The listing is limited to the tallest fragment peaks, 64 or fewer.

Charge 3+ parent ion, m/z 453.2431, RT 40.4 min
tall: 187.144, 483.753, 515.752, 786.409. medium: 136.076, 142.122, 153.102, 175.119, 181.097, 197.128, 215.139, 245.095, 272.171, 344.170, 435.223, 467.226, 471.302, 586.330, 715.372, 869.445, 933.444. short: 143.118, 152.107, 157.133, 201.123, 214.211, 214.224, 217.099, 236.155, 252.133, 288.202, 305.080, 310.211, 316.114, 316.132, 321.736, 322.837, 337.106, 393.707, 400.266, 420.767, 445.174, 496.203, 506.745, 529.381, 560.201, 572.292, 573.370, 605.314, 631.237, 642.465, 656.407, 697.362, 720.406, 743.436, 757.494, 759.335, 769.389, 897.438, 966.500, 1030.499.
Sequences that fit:
- LTIPM(ox)AEN(deam)AKPR 0.99
Mods: oxidation on M5 and deamidation on N8 | Mass error: +0.2 ppm | Intensity explained: 78% | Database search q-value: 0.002 | Residues whose order the peaks leave open: L1-T2
Peak annotations:
175.12	y1
187.14	a2
197.13	b2-H2O
215.14	b2
217.10	PM(ox)-CO internal
236.16	y4++
245.10	PM(ox) internal
272.17	y2
310.21	b3-H2O
316.11	AEN(deam) internal
316.13	PM(ox)A internal
344.17	y9+++
393.71	y7++
400.27	y3
445.17	PM(ox)AE internal
467.23	y8++
471.30	y4
483.75	y9-CH4SO++
506.75	y9-H2O++
515.75	y9++
560.20	PM(ox)AEN(deam) internal
572.29	y10++
586.33	y5
631.24	PM(ox)AEN(deam)A internal
697.36	y6-H2O
715.37	y6
769.39	y7-NH3
786.41	y7
869.45	y8-CH4SO
933.44	y8
966.50	y9-CH4SO
1030.50	y9

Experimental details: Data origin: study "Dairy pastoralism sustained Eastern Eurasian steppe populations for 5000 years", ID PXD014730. Ancient dental calculus from individuals at archaeological sites in the Eastern Eurasian steppe was analysed by shotgun proteomics to detect dietary milk proteins. The aim was to date the onset of ruminant and horse dairying across about 5000 years. Recorded for this sample: organism: Homo sapiens (ancient); material: dental calculus; extract: demineralized, SP3 protein extraction. The proteins were cleaved with trypsin. Measurements were performed with Q Exactive as the instrument.